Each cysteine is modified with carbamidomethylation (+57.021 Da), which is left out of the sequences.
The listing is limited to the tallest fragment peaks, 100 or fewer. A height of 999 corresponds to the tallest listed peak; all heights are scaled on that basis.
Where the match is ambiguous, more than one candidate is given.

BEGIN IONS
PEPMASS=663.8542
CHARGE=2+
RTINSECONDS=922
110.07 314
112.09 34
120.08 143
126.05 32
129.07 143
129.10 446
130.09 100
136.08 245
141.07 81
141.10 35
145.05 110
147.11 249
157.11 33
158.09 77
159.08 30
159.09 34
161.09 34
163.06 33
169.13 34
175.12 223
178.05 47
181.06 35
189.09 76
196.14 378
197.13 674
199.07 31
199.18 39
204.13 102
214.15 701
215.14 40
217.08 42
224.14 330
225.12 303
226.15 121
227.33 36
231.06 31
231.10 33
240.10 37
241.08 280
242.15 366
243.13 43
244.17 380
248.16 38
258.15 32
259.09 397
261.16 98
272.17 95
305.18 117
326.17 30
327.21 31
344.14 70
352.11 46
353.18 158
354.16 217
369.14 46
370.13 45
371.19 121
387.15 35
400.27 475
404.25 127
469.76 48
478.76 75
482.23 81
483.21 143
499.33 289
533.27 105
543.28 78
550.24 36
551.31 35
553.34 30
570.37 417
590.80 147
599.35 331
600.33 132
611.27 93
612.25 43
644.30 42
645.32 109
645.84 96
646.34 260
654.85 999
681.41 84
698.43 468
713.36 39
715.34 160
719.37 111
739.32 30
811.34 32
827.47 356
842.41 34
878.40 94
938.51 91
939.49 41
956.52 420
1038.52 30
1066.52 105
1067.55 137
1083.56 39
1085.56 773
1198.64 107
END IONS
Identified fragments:
| m/z | ion |
|---|---|
| 147.11 | y1 |
| 244.17 | y2 |
| 400.27 | y3 |
| 499.33 | y4 |
| 570.37 | y5 |
| 698.43 | y6 |
| 827.47 | y7 |
| 956.52 | y8 |
| 478.76 | y8^2+ |
| 1085.56 | y9 |
| 543.28 | y9^2+ |
| 1198.64 | y10 |
| 242.15 | b2 |
| 371.19 | b3 |
| 590.80 | b10^2+ |
| 129.10 | y1-H2O |
| 130.09 | y1-NH3 |
| 226.15 | y2-H2O |
| 553.34 | y5-NH3 |
| 681.41 | y6-NH3 |
| 938.51 | y8-H2O |
| 939.49 | y8-NH3 |
| 469.76 | y8-H2O^2+ |
| 1067.55 | y9-H2O |
| 224.14 | b2-H2O |
| 225.12 | b2-NH3 |
| 353.18 | b3-H2O |
| 354.16 | b3-NH3 |
| 482.23 | b4-H2O |
| 483.21 | b4-NH3 |
| 611.27 | b5-H2O |
| 612.25 | b5-NH3 |
| 739.32 | b6-H2O |
| 811.34 | b7-NH3 |
| 1066.52 | b9-NH3 |
| 533.27 | b9-H2O^2+ |
| 214.15 | a2 |
| 654.85 | prec-H2O^2+ |
| 215.14 | internal LE-CO |
| 231.10 | internal EE-CO |
| 241.08 | internal EE-H2O |
| 243.13 | internal LE |
| 259.09 | internal EE |
| 327.21 | internal AVR |
| 112.09 | Imm-R-NH3 |
Matches:
1. QLEEEQAVRPK [99%]
Mods: none | Theoretical neutral mass: 1325.6939 Da | Bonds covered: 10 of 10 | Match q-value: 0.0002

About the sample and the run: Species: Homo sapiens. Flag immunoprecipitation from 293T cells overexpressing Flag-EV or Flag-CaMKK2; SDS-PAGE separation, in-gel digestion, peptide extraction; LC-MS/MS on Q Exactive; Proteome Discoverer 2.1. Recorded for this sample: strain: HEK293T; material: cells; genotype: overexpression of Flag-CaMKK2; treatment: pull-down with bait Flag-CaMKK2; extract: anti-Flag immunoprecipitate. Proteolytic enzyme: trypsin. Acquisition details: instrument Q Exactive, fragmentation HCD.